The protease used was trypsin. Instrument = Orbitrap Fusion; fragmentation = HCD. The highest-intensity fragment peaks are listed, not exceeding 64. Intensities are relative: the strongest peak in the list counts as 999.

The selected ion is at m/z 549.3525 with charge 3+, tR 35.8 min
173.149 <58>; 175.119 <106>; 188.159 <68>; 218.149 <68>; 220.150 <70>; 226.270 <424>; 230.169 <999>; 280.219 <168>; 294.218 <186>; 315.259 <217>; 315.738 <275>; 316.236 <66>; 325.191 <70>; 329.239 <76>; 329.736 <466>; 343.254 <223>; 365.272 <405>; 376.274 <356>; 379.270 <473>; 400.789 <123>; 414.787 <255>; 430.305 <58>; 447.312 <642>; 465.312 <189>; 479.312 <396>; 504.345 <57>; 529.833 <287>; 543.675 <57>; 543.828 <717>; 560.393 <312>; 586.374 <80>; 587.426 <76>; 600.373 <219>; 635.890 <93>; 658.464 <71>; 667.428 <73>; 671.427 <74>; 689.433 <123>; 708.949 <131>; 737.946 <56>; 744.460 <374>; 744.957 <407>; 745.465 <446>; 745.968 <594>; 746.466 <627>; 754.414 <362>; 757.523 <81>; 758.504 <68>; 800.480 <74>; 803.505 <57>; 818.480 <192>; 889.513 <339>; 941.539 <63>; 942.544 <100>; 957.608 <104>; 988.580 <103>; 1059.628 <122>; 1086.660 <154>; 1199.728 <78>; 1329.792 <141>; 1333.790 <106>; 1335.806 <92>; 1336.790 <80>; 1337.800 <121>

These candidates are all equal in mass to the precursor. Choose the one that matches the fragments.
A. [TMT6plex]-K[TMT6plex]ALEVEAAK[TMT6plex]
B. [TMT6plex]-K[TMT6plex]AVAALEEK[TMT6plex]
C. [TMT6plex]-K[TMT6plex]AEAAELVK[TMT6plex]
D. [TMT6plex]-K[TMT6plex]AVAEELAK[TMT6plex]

D, sequence [TMT6plex]-K[TMT6plex]AVAEELAK[TMT6plex].

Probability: 99%
Assignments: 230.17 = intact tag, 543.83 = b6^2, 447.31 = y2, 379.27 = b3^2, 329.74 = b2^2, 479.31 = b5^2, 376.27 = y1, 889.51 = y6, 560.39 = y3, 414.79 = b4^2, 600.37 = b7^2, 818.48 = y5, 294.22 = b1^2, 1086.66 = b6, 689.43 = y4, 1059.63 = y8, 957.61 = b5, 988.58 = y7, 635.89 = b8^2, 757.52 = b3, 1199.73 = b7, 587.43 = b1, 800.48 = y5-H2O, 671.43 = y4-H2O, 658.46 = b2, 543.68 = prec-NH3^3